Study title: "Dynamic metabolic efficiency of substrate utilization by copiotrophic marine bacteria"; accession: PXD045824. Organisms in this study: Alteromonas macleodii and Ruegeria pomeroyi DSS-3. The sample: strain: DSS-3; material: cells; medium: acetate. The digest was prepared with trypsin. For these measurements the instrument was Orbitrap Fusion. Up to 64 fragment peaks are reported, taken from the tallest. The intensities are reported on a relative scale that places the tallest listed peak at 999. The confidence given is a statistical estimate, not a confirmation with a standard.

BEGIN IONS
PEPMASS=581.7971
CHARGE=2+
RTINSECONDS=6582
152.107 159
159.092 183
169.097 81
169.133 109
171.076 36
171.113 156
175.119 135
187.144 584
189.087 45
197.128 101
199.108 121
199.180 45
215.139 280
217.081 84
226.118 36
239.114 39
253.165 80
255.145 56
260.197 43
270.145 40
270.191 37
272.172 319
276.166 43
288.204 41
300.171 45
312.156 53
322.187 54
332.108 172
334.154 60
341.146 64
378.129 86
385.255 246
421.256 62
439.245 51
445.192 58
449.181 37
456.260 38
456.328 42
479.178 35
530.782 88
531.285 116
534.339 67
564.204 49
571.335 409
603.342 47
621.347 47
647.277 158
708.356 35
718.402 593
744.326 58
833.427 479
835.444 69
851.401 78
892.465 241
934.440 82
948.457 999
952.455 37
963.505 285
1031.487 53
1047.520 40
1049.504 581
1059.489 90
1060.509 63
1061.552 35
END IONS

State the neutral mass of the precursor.
Subtract 1.00728 from the m/z and multiply the result by 2: 1161.580 Da.

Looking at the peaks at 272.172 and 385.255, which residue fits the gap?
They sit 113.083 apart, and that matches leucine or isoleucine (L/I) (residue mass 113.084).

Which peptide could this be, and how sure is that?
LTDDFWLRP - 0.99

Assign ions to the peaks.
272.172: y2+
385.255: y3+
571.335: y4+
718.402: y5+
833.427: y6+
948.457: y7+
1049.504: y8+
215.139: b2+
445.192: b4+
1047.520: b8+
255.145: y2-NH3+
1031.487: y8-H2O+
197.128: b2-H2O+
312.156: b3-H2O+
187.144: a2+
189.087: int(TD-CO)
217.081: int(TD)
270.191: int(LR)
300.171: int(WL)
332.108: int(TDD)
334.154: int(FW)
378.129: int(DDF)
449.181: int(DFW)
479.178: int(TDDF)
564.204: int(DDFW)
603.342: int(FWLR)
159.092: immonium W

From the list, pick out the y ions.
y2, y3, y4, y5, y6, y7 and y8.

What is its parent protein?
Uncharacterized protein (SPO3652, Q5LMB1, Ruegeria pomeroyi), residues 169 to 177.

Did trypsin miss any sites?
No, none.

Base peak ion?
Ion y7+ is the peak at m/z 948.457: the last 7 residues (DDFWLRP), charge 1+.